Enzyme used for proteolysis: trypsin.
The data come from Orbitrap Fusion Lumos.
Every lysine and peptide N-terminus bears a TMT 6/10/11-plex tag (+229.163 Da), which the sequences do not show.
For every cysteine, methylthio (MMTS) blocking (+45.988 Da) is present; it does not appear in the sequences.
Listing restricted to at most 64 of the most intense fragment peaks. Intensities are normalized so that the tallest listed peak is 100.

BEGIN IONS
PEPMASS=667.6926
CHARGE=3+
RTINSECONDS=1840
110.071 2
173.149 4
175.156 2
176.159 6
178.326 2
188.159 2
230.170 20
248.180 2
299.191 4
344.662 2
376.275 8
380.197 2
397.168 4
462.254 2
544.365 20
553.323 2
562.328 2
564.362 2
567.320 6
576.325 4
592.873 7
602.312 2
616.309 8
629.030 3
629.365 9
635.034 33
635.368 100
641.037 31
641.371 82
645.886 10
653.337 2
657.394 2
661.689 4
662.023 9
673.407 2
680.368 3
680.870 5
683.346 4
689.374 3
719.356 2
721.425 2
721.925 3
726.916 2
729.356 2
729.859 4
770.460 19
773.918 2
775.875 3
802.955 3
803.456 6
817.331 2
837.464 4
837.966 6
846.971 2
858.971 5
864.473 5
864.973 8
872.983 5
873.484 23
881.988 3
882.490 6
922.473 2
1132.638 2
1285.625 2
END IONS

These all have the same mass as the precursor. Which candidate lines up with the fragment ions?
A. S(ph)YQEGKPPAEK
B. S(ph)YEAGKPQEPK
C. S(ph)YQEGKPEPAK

S(ph)YQEGKPEPAK, candidate C. Matching the b and y ions to the spectrum gives 11 for A, 6 for B and 13 for C.

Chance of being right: 99%
Ion assignments: parent-H3PO4+++ (635.03), intact tag (230.17), y(3) (544.37), y(5) (770.46), parent-NH3+++ (662.02), b(6)++ (616.31), y(1) (376.28), y(7)++ (592.87), b(6)-H3PO4++ (567.32), b(8)-H3PO4++ isotope (680.87), b(1) (397.17), parent-H2O+++ (661.69), b(8)-H3PO4++ (680.37), y(10)++ (802.96), b(4)-H3PO4 (719.36), b(2)-H3PO4 (462.25), y(8)++ (657.39), b(8)++ (729.36), y(6)++ (564.36), b(4) (817.33), y(4) (673.41), y(9)++ (721.43)